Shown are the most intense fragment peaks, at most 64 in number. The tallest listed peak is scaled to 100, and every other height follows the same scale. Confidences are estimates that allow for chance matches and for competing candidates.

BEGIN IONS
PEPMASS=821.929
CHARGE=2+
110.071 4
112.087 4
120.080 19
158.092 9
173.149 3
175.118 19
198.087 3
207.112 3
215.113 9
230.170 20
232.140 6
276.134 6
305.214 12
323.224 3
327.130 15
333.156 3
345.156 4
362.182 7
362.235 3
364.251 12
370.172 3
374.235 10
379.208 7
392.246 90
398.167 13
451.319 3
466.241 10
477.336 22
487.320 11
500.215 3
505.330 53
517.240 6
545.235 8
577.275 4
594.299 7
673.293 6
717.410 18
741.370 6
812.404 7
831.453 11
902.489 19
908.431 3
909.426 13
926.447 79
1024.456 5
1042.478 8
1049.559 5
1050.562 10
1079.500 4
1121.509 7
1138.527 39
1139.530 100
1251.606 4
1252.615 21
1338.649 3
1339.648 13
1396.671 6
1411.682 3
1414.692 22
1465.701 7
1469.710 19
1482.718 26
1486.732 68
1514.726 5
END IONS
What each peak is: y1 = 175.118, y2 = 232.140, y3 = 379.208, y4 = 466.241, y5 = 594.299, y6 = 741.370, y7 = 812.404, y8 = 926.447, y10 = 1138.527, y11 = 1251.606, b1 = 392.246, b2 = 505.330, b4 = 717.410, b5 = 831.453, b6 = 902.489, b7 = 1049.559, y1-NH3 = 158.092, y2-NH3 = 215.113, y3-NH3 = 362.182, y5-NH3 = 577.275, y8-H2O = 908.431, y8-NH3 = 909.426, y9-NH3 = 1024.456, y10-NH3 = 1121.509, b2-H2O = 487.320, a1 = 364.251, a2 = 477.336, int FQ = 276.134, int PDN = 327.130, int NAF = 333.156, int PDNA = 398.167, int PDNAF = 545.235, int PDNAFQ = 673.293, Imm-R-NH3 = 112.087, Imm-F = 120.080, whole tag = 305.214
Plausible peptides: {"[TMTpro]-SIPDNAFQSFGR": "99%"}
Modifications: a TMTpro tag on the N-terminus | Molecular formula: C67[13C]7H112N18[15N]2O22 | Matched intensity: 60% | Cleavages seen: 10 of 11 | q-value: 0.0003 | Source protein: Chondroadherin (Chad, O55226) | Organism: Mus musculus | Observed mass: 1641.843 Da

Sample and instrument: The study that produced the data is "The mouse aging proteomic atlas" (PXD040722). The sample analysed here came from Mus musculus. The sample: strain: C57BL/6J; genotype: wild type; mixed in run: ages 6, 15, 24 and 30 months. The digesting enzyme was trypsin. The data come from Orbitrap Fusion Lumos.